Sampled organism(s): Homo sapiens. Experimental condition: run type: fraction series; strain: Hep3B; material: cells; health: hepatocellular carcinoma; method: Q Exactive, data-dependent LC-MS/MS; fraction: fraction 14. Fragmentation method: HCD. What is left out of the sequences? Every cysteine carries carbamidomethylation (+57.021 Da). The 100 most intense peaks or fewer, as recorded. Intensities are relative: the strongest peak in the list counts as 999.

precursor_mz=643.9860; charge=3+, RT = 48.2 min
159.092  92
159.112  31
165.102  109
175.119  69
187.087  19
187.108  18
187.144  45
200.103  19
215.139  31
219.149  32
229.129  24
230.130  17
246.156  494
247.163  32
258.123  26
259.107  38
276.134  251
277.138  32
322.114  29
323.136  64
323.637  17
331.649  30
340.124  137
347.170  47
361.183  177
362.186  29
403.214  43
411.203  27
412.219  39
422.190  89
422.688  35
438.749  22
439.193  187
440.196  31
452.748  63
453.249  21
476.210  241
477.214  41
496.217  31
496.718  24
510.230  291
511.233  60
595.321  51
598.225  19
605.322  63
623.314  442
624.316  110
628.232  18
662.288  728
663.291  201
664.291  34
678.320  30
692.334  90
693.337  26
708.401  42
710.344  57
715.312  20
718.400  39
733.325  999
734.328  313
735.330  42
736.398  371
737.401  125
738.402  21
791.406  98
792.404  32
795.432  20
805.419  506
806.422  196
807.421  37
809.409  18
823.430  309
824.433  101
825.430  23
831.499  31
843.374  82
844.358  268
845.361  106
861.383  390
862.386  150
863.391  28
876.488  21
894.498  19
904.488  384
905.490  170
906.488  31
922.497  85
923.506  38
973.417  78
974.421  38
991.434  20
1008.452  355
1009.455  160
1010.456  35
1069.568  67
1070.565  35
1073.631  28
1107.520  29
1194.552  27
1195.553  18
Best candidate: SDHVALLSVFQAWDDAR (confident)
Mods: none | Molecular formula: C86H128N24O27 | Precursor error: -1.0 ppm | Protein: ATP-dependent RNA helicase A (DHX9, Q08211) | Protein positions: 913-929 | Observed mass: 1928.936 Da
Marked peaks: 159.092 = imm W, 159.112 = internal SV-CO, 175.119 = y1, 187.108 = internal SV, 200.103 = internal QA, 229.129 = y2-NH3, 230.130 = internal AW-CO, 246.156 = y2, 258.123 = internal AW, 276.134 = internal FQ, 277.138 = internal FQ 13C, 322.114 = b3-H2O, 323.136 = y5-NH3^2, 323.637 = y5-NH3^2 13C, 331.649 = y5^2, 340.124 = b3, 347.170 = internal FQA, 361.183 = y3, 362.186 = y3 13C, 403.214 = b8-H2O^2, 412.219 = b8^2, 422.190 = y7-H2O^2, 422.688 = y7-H2O^2 13C, 439.193 = b4, 440.196 = b4 13C, 452.748 = b9-H2O^2, 453.249 = b9-H2O^2 13C, 476.210 = y4, 477.214 = y4 13C, 496.217 = y8-NH3^2, 496.718 = y8-NH3^2 13C, 510.230 = b5, 511.233 = b5 13C, 595.321 = a6, 623.314 = b6, 624.316 = b6 13C, 662.288 = y5, 663.291 = y5 13C, 664.291 = y5 13C2, 708.401 = a7, 715.312 = y6-H2O, 733.325 = y6, 734.328 = y6 13C, 735.330 = y6 13C2, 736.398 = b7, 737.401 = b7 13C, 738.402 = b7 13C2, 795.432 = a8, 805.419 = b8-H2O, 806.422 = b8-H2O 13C, 807.421 = b8-H2O 13C2, 823.430 = b8, 824.433 = b8 13C, 825.430 = b8 13C2, 843.374 = y7-H2O, 844.358 = y7-NH3, 845.361 = y7-NH3 13C, 861.383 = y7, 862.386 = y7 13C, 863.391 = y7 13C2, 894.498 = a9, 904.488 = b9-H2O, 905.490 = b9-H2O 13C, 906.488 = b9-H2O 13C2, 922.497 = b9, 923.506 = b9 13C, 991.434 = y8-NH3, 1008.452 = y8, 1009.455 = y8 13C, 1010.456 = y8 13C2, 1069.568 = b10, 1070.565 = b10 13C, 1107.520 = y9, 1194.552 = y10, 1195.553 = y10 13C